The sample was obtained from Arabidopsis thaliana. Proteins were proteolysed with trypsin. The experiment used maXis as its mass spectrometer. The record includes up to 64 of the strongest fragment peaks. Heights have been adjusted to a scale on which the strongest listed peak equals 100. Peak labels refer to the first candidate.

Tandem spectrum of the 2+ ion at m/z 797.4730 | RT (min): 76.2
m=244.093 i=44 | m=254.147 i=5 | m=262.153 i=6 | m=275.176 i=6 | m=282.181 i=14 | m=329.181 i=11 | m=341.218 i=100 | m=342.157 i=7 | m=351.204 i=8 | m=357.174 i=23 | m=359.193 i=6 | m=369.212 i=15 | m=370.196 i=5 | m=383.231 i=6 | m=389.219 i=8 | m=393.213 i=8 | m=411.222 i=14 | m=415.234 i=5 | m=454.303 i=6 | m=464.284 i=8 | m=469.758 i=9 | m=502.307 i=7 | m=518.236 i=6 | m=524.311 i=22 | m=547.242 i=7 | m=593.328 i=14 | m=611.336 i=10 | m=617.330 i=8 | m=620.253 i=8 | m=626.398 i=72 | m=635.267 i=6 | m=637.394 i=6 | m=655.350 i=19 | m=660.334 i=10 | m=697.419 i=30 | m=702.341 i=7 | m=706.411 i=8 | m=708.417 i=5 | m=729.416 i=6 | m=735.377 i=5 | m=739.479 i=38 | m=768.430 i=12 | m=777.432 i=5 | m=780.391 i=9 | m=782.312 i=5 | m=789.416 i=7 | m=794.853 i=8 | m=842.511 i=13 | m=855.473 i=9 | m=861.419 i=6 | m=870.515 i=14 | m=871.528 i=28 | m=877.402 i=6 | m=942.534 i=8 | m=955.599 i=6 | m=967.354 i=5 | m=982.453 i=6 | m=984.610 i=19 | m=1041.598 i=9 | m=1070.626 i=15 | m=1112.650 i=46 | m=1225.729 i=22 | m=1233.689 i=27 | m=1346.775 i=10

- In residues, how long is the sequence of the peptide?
  14 residues.

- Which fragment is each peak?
  626.398 (y5) | 739.479 (y6) | 870.515 (y7) | 1112.650 (y9) | 1225.729 (y10) | 697.419 (y12++) | 369.212 (b4) | 611.336 (b6) | 855.473 (b8) | 351.204 (b4-H2O) | 464.284 (b5-H2O) | 593.328 (b6-H2O) | 706.411 (b7-H2O) | 341.218 (a4) | 282.181 (internal LPA) | 411.222 (internal PAIE) | 655.350 (internal PAIELM)

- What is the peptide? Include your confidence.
  SLPAIELMLPLLQR 99%

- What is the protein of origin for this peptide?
  DExH-box ATP-dependent RNA helicase DExH10 (HEN2, Q9ZVW2), residues 387 to 400 (shared; other genes: 1).

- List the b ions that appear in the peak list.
  b4, b6 and b8.

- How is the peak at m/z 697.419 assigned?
  The annotation at m/z 697.419 is y12++, which stands for the last 12 residues (PAIELMLPLLQR), charge 2+.

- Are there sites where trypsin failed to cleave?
  Missed sites: 0.